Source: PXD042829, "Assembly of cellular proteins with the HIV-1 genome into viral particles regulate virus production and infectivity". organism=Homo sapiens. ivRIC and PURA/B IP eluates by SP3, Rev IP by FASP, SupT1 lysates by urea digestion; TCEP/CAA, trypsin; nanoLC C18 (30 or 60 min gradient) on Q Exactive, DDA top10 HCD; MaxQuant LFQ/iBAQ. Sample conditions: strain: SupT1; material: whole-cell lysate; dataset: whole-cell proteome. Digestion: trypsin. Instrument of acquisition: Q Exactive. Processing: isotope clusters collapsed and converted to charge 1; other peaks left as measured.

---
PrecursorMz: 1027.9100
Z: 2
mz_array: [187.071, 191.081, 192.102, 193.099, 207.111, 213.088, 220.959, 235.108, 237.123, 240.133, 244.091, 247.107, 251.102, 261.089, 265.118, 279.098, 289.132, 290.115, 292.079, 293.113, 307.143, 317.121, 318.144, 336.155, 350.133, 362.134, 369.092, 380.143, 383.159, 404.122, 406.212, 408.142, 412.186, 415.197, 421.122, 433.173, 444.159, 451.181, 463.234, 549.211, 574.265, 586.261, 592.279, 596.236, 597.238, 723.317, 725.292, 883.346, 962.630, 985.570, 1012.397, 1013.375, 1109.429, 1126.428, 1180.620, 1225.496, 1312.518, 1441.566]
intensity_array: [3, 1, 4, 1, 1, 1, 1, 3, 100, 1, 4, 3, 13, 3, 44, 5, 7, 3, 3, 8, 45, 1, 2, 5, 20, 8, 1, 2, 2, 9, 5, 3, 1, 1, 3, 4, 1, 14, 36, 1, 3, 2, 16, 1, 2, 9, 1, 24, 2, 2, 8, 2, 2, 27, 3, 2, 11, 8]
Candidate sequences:
* TYADYESVNEC[+57.0215]MEGVC[+57.0215]K: secure, 99%
Molecular formula: C84H127N21O33S3 | Monoisotopic mass: 2053.8067 Da | Precursor error: -0.6 ppm | Intensity explained: 93% | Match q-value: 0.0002 | Protein's organism: Homo sapiens
Matched peaks: 307.143 is y2; 406.212 is y3; 463.234 is y4; 592.279 is y5; 723.317 is y6; 883.346 is y7; 1012.397 is y8; 1126.428 is y9; 1225.496 is y10; 1312.518 is y11; 1441.566 is y12; 265.118 is b2; 336.155 is b3; 451.181 is b4; 289.132 is y2-H2O; 290.115 is y2-NH3; 574.265 is y5-H2O; 247.107 is b2-H2O; 318.144 is b3-H2O; 433.173 is b4-H2O; 596.236 is b5-H2O; 237.123 is a2; 187.071 is int(AD); 207.111 is int(YA-CO); 235.108 is int(YA); 244.091 is int(NE); 251.102 is int(DY-CO); 261.089 is int(ME); 279.098 is int(DY); 292.079 is int(C[+57.0215]M); 293.113 is int(YE); 350.133 is int(YAD); 362.134 is int(YES-H2O); 380.143 is int(YES); 404.122 is int(NEC[+57.0215]); 408.142 is int(DYE); 421.122 is int(EC[+57.0215]M)